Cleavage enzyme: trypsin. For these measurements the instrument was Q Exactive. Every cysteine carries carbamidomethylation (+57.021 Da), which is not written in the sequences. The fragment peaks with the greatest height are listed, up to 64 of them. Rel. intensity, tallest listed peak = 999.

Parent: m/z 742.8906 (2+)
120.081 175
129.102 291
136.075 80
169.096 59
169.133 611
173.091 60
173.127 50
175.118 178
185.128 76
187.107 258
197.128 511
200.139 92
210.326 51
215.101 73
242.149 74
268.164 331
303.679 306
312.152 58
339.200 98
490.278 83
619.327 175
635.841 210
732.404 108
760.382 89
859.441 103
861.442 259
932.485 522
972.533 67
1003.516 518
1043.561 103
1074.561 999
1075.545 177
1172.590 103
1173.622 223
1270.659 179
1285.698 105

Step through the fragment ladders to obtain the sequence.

The precursor ion at m/z 742.8906 carries charge 2+, so its neutral mass is 1483.767 Da.

The y series goes from the C-terminus, and its starting value is water plus a proton (19.018):
y1 175.118: +156.100 = R
y? 490.278: +315.160 = a gap, not read here
y? 619.327: +129.049 = E
y? 732.404: +113.077 = L/I
y? 861.442: +129.038 = E
y? 932.485: +71.043 = A
y? 1003.516: +71.031 = A
y? 1074.561: +71.045 = A
y? 1173.622: +99.061 = V
Taking the last y ion from MH+ leaves 311.15 = a gap, not read here

Beginning at a proton (1.007), read the b ions from the N-terminus:
b2 215.101: +214.094 = maybe D + V; order not shown
b3 312.152: +97.051 = P

These singly charged ions give only part of the sequence: <gap 214.094>PVAAAELE<gap 315.160>R. Any L could be I.

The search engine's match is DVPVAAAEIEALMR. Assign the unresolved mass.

214.094 Da is DV, whose residues add up to 214.095.
315.160 Da is ALM, whose residues add up to 315.162.
The whole peptide comes to 1483.770 Da, against 1483.767 measured.

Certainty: very high
Fragment annotation: 175.118 [y1+]; 490.278 [y4+]; 619.327 [y5+]; 732.404 [y6+]; 861.442 [y7+]; 932.485 [y8+]; 1003.516 [y9+]; 1074.561 [y10+]; 1173.622 [y11+]; 635.841 [y12++]; 215.101 [b2+]; 312.152 [b3+]; 187.107 [a2+]; 169.133 [internal VP-CO]; 185.128 [internal AL]; 197.128 [internal VP]; 242.149 [internal VAA]; 268.164 [internal PVA]; 339.200 [internal PVAA]